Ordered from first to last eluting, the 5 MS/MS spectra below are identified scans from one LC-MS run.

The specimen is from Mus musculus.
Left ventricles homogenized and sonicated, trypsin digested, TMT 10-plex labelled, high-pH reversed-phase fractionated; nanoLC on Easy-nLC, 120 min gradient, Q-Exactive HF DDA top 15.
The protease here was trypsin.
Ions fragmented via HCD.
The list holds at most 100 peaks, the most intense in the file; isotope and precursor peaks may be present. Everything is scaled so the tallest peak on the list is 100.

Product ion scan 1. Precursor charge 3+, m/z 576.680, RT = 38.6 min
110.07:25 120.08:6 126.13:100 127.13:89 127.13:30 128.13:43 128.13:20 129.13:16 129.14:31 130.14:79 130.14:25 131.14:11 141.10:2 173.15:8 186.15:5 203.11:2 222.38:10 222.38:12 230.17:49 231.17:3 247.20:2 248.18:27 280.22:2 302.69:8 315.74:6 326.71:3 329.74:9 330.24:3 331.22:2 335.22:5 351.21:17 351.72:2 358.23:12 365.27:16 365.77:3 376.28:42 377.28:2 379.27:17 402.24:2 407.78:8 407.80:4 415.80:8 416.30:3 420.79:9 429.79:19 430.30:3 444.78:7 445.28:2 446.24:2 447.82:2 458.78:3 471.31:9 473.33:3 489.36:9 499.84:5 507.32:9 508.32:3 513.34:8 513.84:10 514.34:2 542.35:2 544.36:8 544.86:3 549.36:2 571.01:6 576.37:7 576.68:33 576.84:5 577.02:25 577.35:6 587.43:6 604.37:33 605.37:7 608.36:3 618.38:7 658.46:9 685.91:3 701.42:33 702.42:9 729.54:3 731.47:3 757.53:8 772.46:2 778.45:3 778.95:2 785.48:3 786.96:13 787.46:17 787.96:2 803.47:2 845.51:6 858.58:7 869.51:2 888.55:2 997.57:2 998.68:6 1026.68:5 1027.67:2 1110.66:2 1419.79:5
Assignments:
376.28: y1
513.34: y2
335.22: y3++
997.57: y7
1110.66: y8
685.91: y10++
358.23: b1
471.31: b2
618.38: b3
731.47: b4
845.51: b6
608.36: b9++
326.71: y3-NH3++
571.01: precursor-NH3+++
576.68: precursor+++
110.07: imm(H)
120.08: imm(F)
230.17: whole tag
126.13: reporter ion
127.13: reporter ion
127.13: reporter ion
128.13: reporter ion
128.13: reporter ion
129.13: reporter ion
129.14: reporter ion
130.14: reporter ion
130.14: reporter ion
131.14: reporter ion
231.17: whole tag M+1
377.28: y1 M+1
514.34: y2 M+1
577.02: precursor+++ M+1
577.35: precursor+++ M+2
Proposed peptides:
- [TMT6plex]-QIFLGGVDRHK[TMT6plex] (confidence 0.90)
Calculated monoisotopic mass: 1727.0248 Da
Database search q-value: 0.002
Taxon: Mus musculus
Likely co-fragmented peptide: [TMT6plex]-K[TMT6plex]AVTPAPPMK[TMT6plex] [z=3] - y2 507.32, y3 604.37, b2 658.46, y4 701.42, b3 757.53, y5 772.46, b4 858.58, y6 869.51, b6 1026.68

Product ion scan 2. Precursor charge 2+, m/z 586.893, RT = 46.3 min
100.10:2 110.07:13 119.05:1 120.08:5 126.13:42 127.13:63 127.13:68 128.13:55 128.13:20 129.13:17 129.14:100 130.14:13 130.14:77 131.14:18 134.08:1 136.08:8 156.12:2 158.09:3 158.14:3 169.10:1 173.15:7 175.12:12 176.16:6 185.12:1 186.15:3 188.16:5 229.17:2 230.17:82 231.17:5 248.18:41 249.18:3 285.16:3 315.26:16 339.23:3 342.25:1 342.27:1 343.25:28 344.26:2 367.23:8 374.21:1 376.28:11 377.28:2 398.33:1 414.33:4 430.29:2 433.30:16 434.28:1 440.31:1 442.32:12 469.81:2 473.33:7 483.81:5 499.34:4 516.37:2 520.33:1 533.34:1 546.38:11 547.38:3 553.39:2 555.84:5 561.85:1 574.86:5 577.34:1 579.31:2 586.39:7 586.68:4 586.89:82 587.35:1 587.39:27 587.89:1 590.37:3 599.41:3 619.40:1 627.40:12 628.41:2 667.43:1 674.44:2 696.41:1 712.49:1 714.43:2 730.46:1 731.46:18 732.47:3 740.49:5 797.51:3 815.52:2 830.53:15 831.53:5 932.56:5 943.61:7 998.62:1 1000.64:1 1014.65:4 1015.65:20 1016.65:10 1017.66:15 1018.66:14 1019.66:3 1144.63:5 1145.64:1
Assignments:
376.28: y1
433.30: y2
546.38: y3
674.44: y4
731.46: y5
830.53: y6
343.25: b1
442.32: b2
499.34: b3
627.40: b4
740.49: b5
797.51: b6
714.43: y5-NH3
315.26: a1
414.33: a2
599.41: a4
712.49: a5
586.89: precursor++
285.16: int VGQ
230.17: whole tag
126.13: reporter ion
127.13: reporter ion
127.13: reporter ion
128.13: reporter ion
128.13: reporter ion
129.13: reporter ion
129.14: reporter ion
130.14: reporter ion
130.14: reporter ion
131.14: reporter ion
231.17: whole tag M+1
344.26: b1 M+1
377.28: y1 M+1
547.38: y3 M+1
587.39: precursor++ M+1
587.89: precursor++ M+2
628.41: b4 M+1
732.47: y5 M+1
831.53: y6 M+1
Proposed peptides:
- [TMT6plex]-LVGQLGK[TMT6plex] (confidence 0.99)
Calculated monoisotopic mass: 1171.7694 Da
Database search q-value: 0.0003
Taxon: Mus musculus

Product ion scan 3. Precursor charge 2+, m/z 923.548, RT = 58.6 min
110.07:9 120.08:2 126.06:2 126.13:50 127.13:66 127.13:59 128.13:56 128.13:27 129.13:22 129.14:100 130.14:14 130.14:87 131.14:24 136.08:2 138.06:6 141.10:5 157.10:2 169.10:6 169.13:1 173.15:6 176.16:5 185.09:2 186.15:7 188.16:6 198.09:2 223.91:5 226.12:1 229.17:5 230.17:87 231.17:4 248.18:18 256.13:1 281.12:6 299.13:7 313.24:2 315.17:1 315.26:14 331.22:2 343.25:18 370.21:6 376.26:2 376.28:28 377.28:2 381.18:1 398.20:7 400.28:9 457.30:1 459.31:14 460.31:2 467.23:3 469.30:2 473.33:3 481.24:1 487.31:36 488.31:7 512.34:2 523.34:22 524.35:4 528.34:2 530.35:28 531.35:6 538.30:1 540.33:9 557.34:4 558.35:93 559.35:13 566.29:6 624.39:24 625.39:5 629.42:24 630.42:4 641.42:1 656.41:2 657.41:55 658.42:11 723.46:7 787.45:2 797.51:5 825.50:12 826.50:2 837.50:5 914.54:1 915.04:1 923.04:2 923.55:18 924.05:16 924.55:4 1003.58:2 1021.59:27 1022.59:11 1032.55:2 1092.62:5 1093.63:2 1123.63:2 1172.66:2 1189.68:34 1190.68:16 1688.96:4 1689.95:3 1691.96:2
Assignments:
376.28: y1
523.34: y2
624.39: y3
723.46: y4
837.50: y5
1021.59: y7
1092.62: y8
1189.68: y9
343.25: b1
400.28: b2
487.31: b3
558.35: b4
657.41: b5
825.50: b7
1123.63: b10
1003.58: y7-H2O
538.30: y8-NH3++
1172.66: y9-NH3
469.30: b3-H2O
540.33: b4-H2O
315.26: a1
459.31: a3
530.35: a4
629.42: a5
797.51: a7
914.54: precursor-H2O++
923.55: precursor++
141.10: int PA-CO
157.10: int PS-CO
169.10: int PA
185.09: int PS
256.13: int APS
281.12: int PSN-H2O
299.13: int PSN
315.17: int NVT
398.20: int PSNV
467.23: int PAPSN
566.29: int PAPSNV
120.08: imm(F)
230.17: whole tag
126.13: reporter ion
127.13: reporter ion
127.13: reporter ion
128.13: reporter ion
128.13: reporter ion
129.13: reporter ion
129.14: reporter ion
130.14: reporter ion
130.14: reporter ion
131.14: reporter ion
231.17: whole tag M+1
377.28: y1 M+1
460.31: a3 M+1
488.31: b3 M+1
524.35: y2 M+1
531.35: a4 M+1
559.35: b4 M+1
625.39: y3 M+1
630.42: a5 M+1
658.42: b5 M+1
826.50: b7 M+1
915.04: precursor-H2O++ M+1
924.05: precursor++ M+1
924.55: precursor++ M+2
1022.59: y7 M+1
1093.63: y8 M+1
1190.68: y9 M+1
Proposed peptides:
- [TMT6plex]-LGSAVPAPSNVTFK[TMT6plex] (confidence 0.99)
Calculated monoisotopic mass: 1845.0766 Da
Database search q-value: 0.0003
Taxon: Mus musculus

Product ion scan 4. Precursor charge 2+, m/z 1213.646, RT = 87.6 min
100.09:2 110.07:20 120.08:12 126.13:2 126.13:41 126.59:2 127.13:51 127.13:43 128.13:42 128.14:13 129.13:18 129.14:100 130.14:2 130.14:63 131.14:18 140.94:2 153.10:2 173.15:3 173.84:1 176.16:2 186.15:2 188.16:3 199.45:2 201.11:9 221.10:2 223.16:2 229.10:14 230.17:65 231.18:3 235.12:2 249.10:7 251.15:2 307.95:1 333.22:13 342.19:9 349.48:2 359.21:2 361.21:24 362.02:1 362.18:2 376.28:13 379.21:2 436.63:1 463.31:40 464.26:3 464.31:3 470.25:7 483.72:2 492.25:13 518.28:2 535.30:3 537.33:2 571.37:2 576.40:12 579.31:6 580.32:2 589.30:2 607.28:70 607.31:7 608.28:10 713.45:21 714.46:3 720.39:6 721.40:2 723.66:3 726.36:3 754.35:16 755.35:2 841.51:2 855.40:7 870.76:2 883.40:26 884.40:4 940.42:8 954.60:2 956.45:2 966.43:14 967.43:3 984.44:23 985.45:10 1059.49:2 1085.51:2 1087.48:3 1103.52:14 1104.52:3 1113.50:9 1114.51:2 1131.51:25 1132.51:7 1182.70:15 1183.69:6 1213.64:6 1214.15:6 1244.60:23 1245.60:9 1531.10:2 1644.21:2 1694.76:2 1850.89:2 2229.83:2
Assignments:
376.28: y1
463.31: y2
576.40: y3
713.45: y4
841.51: y5
954.60: y6
1182.70: y8
361.21: b1
492.25: b2
607.28: b3
754.35: b4
883.40: b5
984.44: b6
1131.51: b7
1244.60: b8
1850.89: b13
966.43: b6-H2O
1113.50: b7-H2O
333.22: a1
464.26: a2
726.36: a4
855.40: a5
956.45: a6
1103.52: a7
1213.64: precursor++
201.11: int PM-CO
223.16: int HI-CO
229.10: int PM
251.15: int HI
342.19: int LPM
379.21: int LQH
470.25: int PMLQ
607.31: int PMLQH
720.39: int PMLQHI
110.07: imm(H)
120.08: imm(F)
230.17: whole tag
126.13: reporter ion
126.13: reporter ion
127.13: reporter ion
127.13: reporter ion
128.13: reporter ion
128.14: reporter ion
129.13: reporter ion
129.14: reporter ion
130.14: reporter ion
130.14: reporter ion
131.14: reporter ion
231.18: whole tag M+1
464.31: y2 M+1
608.28: b3 M+1
714.46: y4 M+1
721.40: int PMLQHI M+1
755.35: b4 M+1
884.40: b5 M+1
967.43: b6-H2O M+1
985.45: b6 M+1
1104.52: a7 M+1
1114.51: b7-H2O M+1
1132.51: b7 M+1
1183.69: y8 M+1
1214.15: precursor++ M+1
1245.60: b8 M+1
Proposed peptides:
- [TMT6plex]-MMDFETFLPMLQHISK[TMT6plex] (confidence 0.90)
Calculated monoisotopic mass: 2425.2614 Da
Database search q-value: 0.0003
Taxon: Mus musculus

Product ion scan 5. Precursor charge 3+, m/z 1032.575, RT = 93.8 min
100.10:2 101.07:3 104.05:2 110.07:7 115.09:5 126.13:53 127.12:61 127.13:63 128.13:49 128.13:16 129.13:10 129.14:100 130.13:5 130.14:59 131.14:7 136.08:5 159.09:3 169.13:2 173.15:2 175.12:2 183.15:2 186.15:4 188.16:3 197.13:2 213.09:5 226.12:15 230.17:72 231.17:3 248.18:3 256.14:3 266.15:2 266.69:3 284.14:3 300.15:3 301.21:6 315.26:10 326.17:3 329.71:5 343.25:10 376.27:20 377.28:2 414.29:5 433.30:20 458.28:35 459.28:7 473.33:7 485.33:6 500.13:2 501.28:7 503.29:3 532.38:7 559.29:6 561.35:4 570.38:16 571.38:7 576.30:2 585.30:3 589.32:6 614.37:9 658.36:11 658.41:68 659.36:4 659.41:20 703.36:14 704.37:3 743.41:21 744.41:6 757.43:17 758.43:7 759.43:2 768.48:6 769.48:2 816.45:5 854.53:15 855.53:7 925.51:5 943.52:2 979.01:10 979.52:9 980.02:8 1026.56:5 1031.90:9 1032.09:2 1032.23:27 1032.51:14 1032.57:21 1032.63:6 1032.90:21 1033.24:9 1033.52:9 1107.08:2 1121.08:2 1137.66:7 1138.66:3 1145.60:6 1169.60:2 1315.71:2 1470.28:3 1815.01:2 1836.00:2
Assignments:
175.12: y1
532.38: y2
266.69: y2++
301.21: b1
414.29: b2
485.33: b3
614.37: b4
743.41: b5
1169.60: b9
1026.56: precursor-H2O+++
1032.57: precursor+++
101.07: imm(Q)
104.05: imm(M)
159.09: imm(W)
230.17: whole tag
126.13: reporter ion
127.12: reporter ion
127.13: reporter ion
128.13: reporter ion
128.13: reporter ion
129.13: reporter ion
129.14: reporter ion
130.13: reporter ion
130.14: reporter ion
131.14: reporter ion
231.17: whole tag M+1
744.41: b5 M+1
Proposed peptides:
- [TMT6plex]-ALAEEPQNSLPDIIIWMLQGDK[TMT6plex]R (confidence 0.90)
Calculated monoisotopic mass: 3094.6891 Da
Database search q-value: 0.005
Taxon: Mus musculus